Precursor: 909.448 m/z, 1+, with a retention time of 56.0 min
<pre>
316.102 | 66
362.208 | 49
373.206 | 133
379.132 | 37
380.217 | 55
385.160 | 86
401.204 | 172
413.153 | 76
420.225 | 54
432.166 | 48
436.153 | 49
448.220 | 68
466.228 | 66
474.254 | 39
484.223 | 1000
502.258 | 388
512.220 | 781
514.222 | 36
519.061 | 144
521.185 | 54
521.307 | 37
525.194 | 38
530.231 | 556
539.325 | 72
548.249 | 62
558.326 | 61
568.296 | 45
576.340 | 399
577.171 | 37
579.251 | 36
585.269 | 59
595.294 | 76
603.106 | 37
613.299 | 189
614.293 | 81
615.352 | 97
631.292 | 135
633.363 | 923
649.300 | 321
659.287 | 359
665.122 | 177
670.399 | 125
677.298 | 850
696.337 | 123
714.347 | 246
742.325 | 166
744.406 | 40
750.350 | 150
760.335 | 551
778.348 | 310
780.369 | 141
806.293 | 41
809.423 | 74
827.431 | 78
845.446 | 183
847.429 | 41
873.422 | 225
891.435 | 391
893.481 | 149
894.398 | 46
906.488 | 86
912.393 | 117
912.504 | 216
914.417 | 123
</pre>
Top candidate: EM[+15.9949]GPVFTL
Confidence: 99%
Also possible: nothing close
Modified residues: oxidation on M2 | Bond coverage: 5 of 7 | Taxon: Homo sapiens | Residues whose order the peaks leave open: E1-M2, P4-V5
Labelled peaks:
<pre>
316.102 | 66 ?
362.208 | 49 y3-H2O
373.206 | 133 ?
379.132 | 37 ?
380.217 | 55 y3
385.160 | 86 ?
401.204 | 172 ?
413.153 | 76 b4-H2O
420.225 | 54 ?
432.166 | 48 ?
436.153 | 49 ?
448.220 | 68 ?
466.228 | 66 b5-CH4SO
474.254 | 39 ?
484.223 | 1000 ?
502.258 | 388 ?
512.220 | 781 b5-H2O
514.222 | 36 ?
519.061 | 144 ?
521.185 | 54 ?
521.307 | 37 ?
525.194 | 38 ?
530.231 | 556 b5
539.325 | 72 ?
548.249 | 62 ?
558.326 | 61 y5-H2O
568.296 | 45 ?
576.340 | 399 y5
577.171 | 37 ?
579.251 | 36 ?
585.269 | 59 ?
595.294 | 76 ?
603.106 | 37 ?
613.299 | 189 b6-CH4SO
614.293 | 81 b6-CH4SO iso1
615.352 | 97 y6-H2O
631.292 | 135 ?
633.363 | 923 y6
649.300 | 321 a6
659.287 | 359 b6-H2O
665.122 | 177 ?
670.399 | 125 ?
677.298 | 850 b6
696.337 | 123 ?
714.347 | 246 b7-CH4SO
742.325 | 166 ?
744.406 | 40 ?
750.350 | 150 a7
760.335 | 551 b7-H2O
778.348 | 310 b7
780.369 | 141 ?
806.293 | 41 ?
809.423 | 74 ?
827.431 | 78 ?
845.446 | 183 precursor-CH4SO
847.429 | 41 ?
873.422 | 225 ?
891.435 | 391 precursor-H2O
893.481 | 149 ?
894.398 | 46 ?
906.488 | 86 ?
912.393 | 117 ?
912.504 | 216 ?
914.417 | 123 ?
</pre>

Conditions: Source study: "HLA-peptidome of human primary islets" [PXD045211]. Sample organism: Homo sapiens. Experimental condition: material: pancreatic islets; clinical group: non-diabetic donor; treatment: none (untreated); extract: HLA class I-bound peptides (W6/32 immunoprecipitation). The analysis was done without digesting the sample with a protease. The instrument in this experiment was timsTOF SCP.